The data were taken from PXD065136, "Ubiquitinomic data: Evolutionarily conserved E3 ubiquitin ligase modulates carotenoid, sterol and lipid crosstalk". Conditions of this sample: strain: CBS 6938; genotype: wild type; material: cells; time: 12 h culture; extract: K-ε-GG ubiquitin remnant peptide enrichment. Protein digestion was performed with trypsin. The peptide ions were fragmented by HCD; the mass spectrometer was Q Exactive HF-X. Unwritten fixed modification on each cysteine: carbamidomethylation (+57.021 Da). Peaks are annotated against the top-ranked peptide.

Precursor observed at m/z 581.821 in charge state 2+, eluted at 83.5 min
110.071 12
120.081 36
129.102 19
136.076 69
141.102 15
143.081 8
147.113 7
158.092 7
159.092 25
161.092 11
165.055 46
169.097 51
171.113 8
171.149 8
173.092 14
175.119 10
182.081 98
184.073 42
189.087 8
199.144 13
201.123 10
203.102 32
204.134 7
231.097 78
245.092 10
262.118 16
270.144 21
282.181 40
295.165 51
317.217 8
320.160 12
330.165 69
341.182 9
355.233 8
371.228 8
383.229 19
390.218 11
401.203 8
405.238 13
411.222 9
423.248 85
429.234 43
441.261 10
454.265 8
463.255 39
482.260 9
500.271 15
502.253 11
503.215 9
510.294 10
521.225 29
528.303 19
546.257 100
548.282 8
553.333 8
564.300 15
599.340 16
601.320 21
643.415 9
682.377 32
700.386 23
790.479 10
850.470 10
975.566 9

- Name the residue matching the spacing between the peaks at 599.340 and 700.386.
  The gap amounts to 101.046; the matching residue is threonine (T) at residue mass 101.048.

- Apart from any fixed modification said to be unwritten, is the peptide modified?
  No, none.

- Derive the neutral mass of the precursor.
  Neutral mass: 1161.627 Da; formula: (m/z − 1.00728) × 2.

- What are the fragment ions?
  {"182.081": "y1 +Y", "295.165": "y2 +L", "463.255": "y4 +PA", "564.300": "y5 +T", "231.097": "b2 +TE", "330.165": "b3 +V", "429.234": "b4 +V", "528.303": "b5 +V", "599.340": "b6 +A", "700.386": "b7 +T", "411.222": "b4-18", "510.294": "b5-18", "682.377": "b7-18", "850.470": "b9-18", "203.102": "a2", "141.102": "internal PA-28", "169.097": "internal PA", "171.113": "internal VA", "171.149": "internal VV-28", "173.092": "internal AT", "199.144": "internal VV", "270.144": "internal ATP", "282.181": "internal PAL", "341.182": "internal ATPA", "371.228": "internal VVAT", "383.229": "internal TPAL", "136.076": "imm Y"}

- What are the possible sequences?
  1. TEVVVATPALY (99%)

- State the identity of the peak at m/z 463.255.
  What appears at m/z 463.255 is y4, namely the last 4 residues (PALY), charge 1+.